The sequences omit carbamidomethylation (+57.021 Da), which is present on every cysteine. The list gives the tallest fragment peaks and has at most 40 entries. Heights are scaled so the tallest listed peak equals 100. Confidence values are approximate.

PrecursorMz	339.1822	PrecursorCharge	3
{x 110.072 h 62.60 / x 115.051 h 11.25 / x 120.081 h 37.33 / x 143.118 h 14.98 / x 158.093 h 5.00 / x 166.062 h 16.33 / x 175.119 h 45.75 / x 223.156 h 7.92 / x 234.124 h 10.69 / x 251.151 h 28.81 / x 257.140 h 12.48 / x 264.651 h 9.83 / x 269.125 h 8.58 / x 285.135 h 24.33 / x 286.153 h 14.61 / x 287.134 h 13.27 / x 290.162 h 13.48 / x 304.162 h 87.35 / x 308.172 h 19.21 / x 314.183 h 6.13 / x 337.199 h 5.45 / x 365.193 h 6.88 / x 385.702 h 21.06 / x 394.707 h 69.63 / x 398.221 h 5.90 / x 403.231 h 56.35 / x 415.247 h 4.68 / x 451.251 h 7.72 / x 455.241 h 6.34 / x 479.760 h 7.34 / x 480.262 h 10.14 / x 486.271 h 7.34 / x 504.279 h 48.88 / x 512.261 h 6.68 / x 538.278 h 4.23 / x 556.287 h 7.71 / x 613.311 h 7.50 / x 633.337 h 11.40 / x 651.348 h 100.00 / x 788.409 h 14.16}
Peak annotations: imm(H) (110.072), b(2) (115.051), imm(F) (120.081), y(1)-NH3 (158.093), y(1) (175.119), int IH-CO (223.156), int IH (251.151), int HF-CO (257.140), int HF (285.135), y(2)-H2O (286.153), y(2)-NH3 (287.134), y(2) (304.162), int GIH (308.172), a(4) (337.199), b(4) (365.193), y(6)-H2O++ (385.702), y(6)++ (394.707), int IHF (398.221), y(3) (403.231), y(7)++ (451.251), int GIHF (455.241), y(8)++ (479.760), y(4)-H2O (486.271), y(4) (504.279), b(5) (512.261), b(6) (613.311), y(5)-H2O (633.337), y(5) (651.348), y(6) (788.409)
Candidates:
1) GGIHFTVER [firm, 99%]
Modifications: none; Formula: C45H70N14O13; Theoretical neutral mass: 1014.5247 Da; Error: +0.1 ppm; Cleavages seen: 8 of 8; Source protein: Probable imidazolonepropionase (AMDHD1, Q96NU7); Taxon: Homo sapiens; Precursor neutral mass: 1014.525 Da; Residues the ladder does not order: none

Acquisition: The sample under study is from Homo sapiens. MS/MS fragmentation: HCD.